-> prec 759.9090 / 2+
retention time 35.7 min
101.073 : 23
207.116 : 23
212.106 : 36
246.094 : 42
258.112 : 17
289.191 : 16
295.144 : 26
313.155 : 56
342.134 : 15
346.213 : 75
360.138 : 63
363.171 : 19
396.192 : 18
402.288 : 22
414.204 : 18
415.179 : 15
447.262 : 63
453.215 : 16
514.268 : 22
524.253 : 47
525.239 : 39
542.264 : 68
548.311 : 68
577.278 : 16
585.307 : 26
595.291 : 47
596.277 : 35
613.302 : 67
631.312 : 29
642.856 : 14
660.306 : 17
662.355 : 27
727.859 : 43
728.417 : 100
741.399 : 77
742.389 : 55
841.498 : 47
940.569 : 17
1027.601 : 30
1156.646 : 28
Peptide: AYQESVLPNDVRK (confidence 99%)
Chemical formula: C66H107N19O22; Precursor mass error: +12.9 ppm; Matched intensity: 23%; Protein: Transketolase (tkt, A0AAW9JZU0); Observed mass: 1517.803 Da; Residues whose order the peaks leave open: A1-Y2, P8-D10, V11-K13
Peak assignments:
mz,ion
101.073,Imm-Q
207.116,a(2)
363.171,b(3)
402.288,y(3)
642.856,y(11) 2+
660.306,b(6)-H2O
728.417,y(6)
841.498,y(7)
940.569,y(8)
1027.601,y(9)
1156.646,y(10)

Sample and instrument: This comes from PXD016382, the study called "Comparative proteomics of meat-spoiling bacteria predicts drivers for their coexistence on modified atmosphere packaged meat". Sample conditions: material: bacterial cells; medium: meat simulation medium; time: exponential growth phase. Proteolysis was carried out with trypsin. Data were collected with HCD fragmentation on Q Exactive HF-X.